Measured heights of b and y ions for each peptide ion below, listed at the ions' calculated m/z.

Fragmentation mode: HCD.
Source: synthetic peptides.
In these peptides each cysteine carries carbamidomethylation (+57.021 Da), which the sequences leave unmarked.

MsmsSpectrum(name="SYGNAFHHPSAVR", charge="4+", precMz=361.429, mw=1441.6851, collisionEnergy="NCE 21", peaks=[(175.1190, 5, "y1"), (251.1026, 10, "b2"), (265.1583, 54, "y5++"), (317.5034, 2, "y8+++"), (333.6877, 12, "y6++"), (341.1824, 10, "y9+++"), (345.2245, 7, "y3"), (379.1967, 11, "y10+++"), (398.2039, 100, "y11+++"), (402.2172, 32, "y7++"), (432.2565, 16, "y4"), (452.5583, 40, "y12+++"), (457.6988, 2, "b8++"), (475.7514, 22, "y8++"), (493.2041, 5, "b5"), (511.2700, 36, "y9++"), (529.3093, 36, "y5"), (568.2914, 11, "y10++"), (596.8021, 27, "y11++"), (666.3682, 13, "y6"), (777.3315, 1, "b7"), (803.4271, 1, "y7")])

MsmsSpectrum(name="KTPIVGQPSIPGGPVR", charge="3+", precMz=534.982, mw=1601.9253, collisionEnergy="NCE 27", peaks=[(175.1190, 1, "y1"), (230.1499, 2, "b2"), (270.1812, 1, "b5++"), (291.6715, 79, "y6++"), (348.2136, 1, "y7++"), (362.7213, 3, "b7++"), (411.2476, 1, "b8++"), (428.2616, 3, "y4"), (440.2560, 7, "y9++"), (454.7636, 4, "b9++"), (485.2831, 12, "y5"), (539.3552, 6, "b5"), (582.3358, 100, "y6"), (596.3766, 2, "b6"), (695.4199, 4, "y7"), (724.4352, 14, "b7"), (782.4519, 1, "y8"), (879.5047, 6, "y9"), (908.5200, 9, "b9"), (1021.6041, 13, "b10")])

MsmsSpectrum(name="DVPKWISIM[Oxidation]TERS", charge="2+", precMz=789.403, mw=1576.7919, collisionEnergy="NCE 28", peaks=[(215.1026, 3, "b2"), (262.1510, 1, "y2"), (440.2504, 1, "b4"), (492.2412, 2, "y4"), (626.3297, 6, "b5"), (633.8292, 6, "y10++"), (639.2767, 3, "y5"), (682.3556, 100, "y11++"), (731.8898, 9, "y12++"), (736.8820, 2, "b12++"), (739.4138, 3, "b6"), (752.3607, 3, "y6"), (839.3928, 17, "y7"), (952.4768, 16, "y8"), (1138.5562, 22, "y9"), (1266.6511, 3, "y10"), (1363.7039, 4, "y11")])

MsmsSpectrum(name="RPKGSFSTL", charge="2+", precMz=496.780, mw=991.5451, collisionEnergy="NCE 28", peaks=[(132.1019, 38, "y1"), (233.1496, 100, "y2"), (254.1611, 38, "b2"), (320.1816, 11, "y3"), (337.1927, 8, "b6++"), (380.7086, 16, "b7++"), (382.2561, 13, "b3"), (431.2325, 74, "b8++"), (439.2776, 6, "b4"), (467.2500, 8, "y4"), (526.3096, 15, "b5"), (673.3780, 74, "b6"), (739.3985, 13, "y7"), (760.4100, 87, "b7"), (836.4512, 6, "y8"), (861.4577, 42, "b8")])

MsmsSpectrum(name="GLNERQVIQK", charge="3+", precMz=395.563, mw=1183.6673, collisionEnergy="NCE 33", peaks=[(147.1128, 78, "y1"), (171.1128, 40, "b2"), (275.1714, 27, "y2"), (386.2454, 6, "y6++"), (388.2554, 24, "y3"), (450.7667, 18, "y7++"), (455.7589, 15, "b8++"), (487.3239, 7, "y4"), (507.7882, 100, "y8++"), (570.2994, 6, "b5"), (615.3824, 7, "y5"), (698.3580, 12, "b6")])

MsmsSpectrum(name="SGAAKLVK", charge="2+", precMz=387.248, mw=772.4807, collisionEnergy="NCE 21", peaks=[(145.0608, 55, "b2"), (147.1128, 100, "y1"), (216.0979, 32, "b3"), (246.1812, 16, "y2"), (287.1350, 14, "b4"), (315.2209, 77, "y6++"), (343.7316, 93, "y7++"), (359.2653, 7, "y3"), (415.2299, 13, "b5"), (487.3603, 21, "y4"), (528.3140, 36, "b6"), (558.3973, 53, "y5"), (627.3824, 87, "b7"), (629.4344, 54, "y6"), (686.4559, 25, "y7")])

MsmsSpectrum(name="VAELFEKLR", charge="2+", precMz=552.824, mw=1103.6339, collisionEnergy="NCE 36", peaks=[(171.1128, 49, "b2"), (175.1190, 19, "y1"), (288.2030, 7, "y2"), (300.1554, 31, "b3"), (346.7081, 11, "y5++"), (403.2502, 17, "y6++"), (413.2395, 2, "b4"), (416.2980, 22, "y3"), (467.7715, 9, "y7++"), (503.2900, 23, "y8++"), (545.3406, 40, "y4"), (692.4090, 100, "y5"), (805.4930, 55, "y6"), (934.5356, 61, "y7"), (1005.5728, 36, "y8")])

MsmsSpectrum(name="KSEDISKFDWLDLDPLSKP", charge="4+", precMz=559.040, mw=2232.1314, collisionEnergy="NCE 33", peaks=[(116.0706, 24, "y1"), (216.1343, 66, "b2"), (244.1656, 8, "y2"), (271.1708, 100, "y5++"), (331.1976, 20, "y3"), (444.2816, 31, "y4"), (460.2038, 20, "b4"), (525.7587, 14, "b9++"), (541.3344, 75, "y5"), (573.2878, 20, "b5"), (618.7984, 27, "b10++"), (656.3614, 15, "y6"), (660.3199, 7, "b6"), (675.3405, 12, "b11++"), (732.8539, 90, "b12++"), (769.4454, 5, "y7"), (787.4167, 8, "y13++"), (788.4149, 7, "b7"), (789.3959, 7, "b13++"), (846.9094, 12, "b14++"), (1050.5103, 10, "b9")])

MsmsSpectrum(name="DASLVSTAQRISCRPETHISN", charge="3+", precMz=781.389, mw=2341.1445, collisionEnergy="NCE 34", peaks=[(133.0608, 24, "y1"), (187.0713, 67, "b2"), (220.0928, 41, "y2"), (274.1034, 100, "b3"), (333.1768, 5, "y3"), (387.1874, 25, "b4"), (470.2358, 4, "y4"), (486.2558, 7, "b5"), (571.2834, 3, "y5"), (735.3676, 3, "y12++"), (745.3727, 2, "b8"), (773.3937, 6, "b14++"), (797.3788, 4, "y7"), (799.3968, 8, "y13++"), (821.9201, 2, "b15++"), (834.9153, 7, "y14++"), (885.4392, 11, "y15++"), (886.4414, 14, "b16++"), (928.9552, 66, "y16++"), (936.9653, 18, "b17++"), (953.4799, 2, "y8"), (978.4894, 57, "y17++"), (1005.4947, 51, "b18++"), (1035.0315, 16, "y18++"), (1062.0367, 6, "b19++"), (1078.5475, 20, "y19++")])

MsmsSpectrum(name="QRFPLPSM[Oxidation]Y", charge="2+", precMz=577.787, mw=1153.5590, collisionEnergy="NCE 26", peaks=[(182.0812, 6, "y1"), (285.1670, 5, "b2"), (329.1166, 16, "y2"), (370.2161, 6, "b6++"), (413.7321, 3, "b7++"), (416.1486, 5, "y3"), (432.2354, 7, "b3"), (487.2498, 12, "b8++"), (513.2014, 72, "y4"), (642.3722, 100, "b5"), (723.3382, 4, "y6"), (739.4250, 3, "b6"), (826.4570, 16, "b7"), (870.4066, 4, "y7"), (973.4924, 7, "b8")])

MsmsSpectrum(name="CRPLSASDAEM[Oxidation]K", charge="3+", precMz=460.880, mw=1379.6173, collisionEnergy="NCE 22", peaks=[(147.1128, 10, "y1"), (159.0732, 8, "b2++"), (305.1311, 7, "y5++"), (307.6576, 35, "b5++"), (317.1390, 12, "b2"), (343.1761, 32, "b6++"), (348.6471, 48, "y6++"), (384.1656, 23, "y7++"), (386.6922, 24, "b7++"), (423.1908, 26, "y3"), (444.2056, 8, "b8++"), (494.2279, 55, "y4"), (527.2759, 47, "b4"), (609.2549, 75, "y5"), (614.3079, 67, "b5"), (685.3450, 67, "b6"), (696.2869, 100, "y6"), (767.3240, 26, "y7"), (854.3560, 8, "y8")])

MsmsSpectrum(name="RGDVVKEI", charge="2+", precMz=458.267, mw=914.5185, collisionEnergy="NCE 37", peaks=[(132.1019, 17, "y1"), (214.1299, 2, "b2"), (329.1568, 86, "b3"), (389.2395, 6, "y3"), (392.7192, 39, "b7++"), (428.2252, 89, "b4"), (527.2936, 100, "b5"), (655.3886, 55, "b6"), (784.4312, 7, "b7")])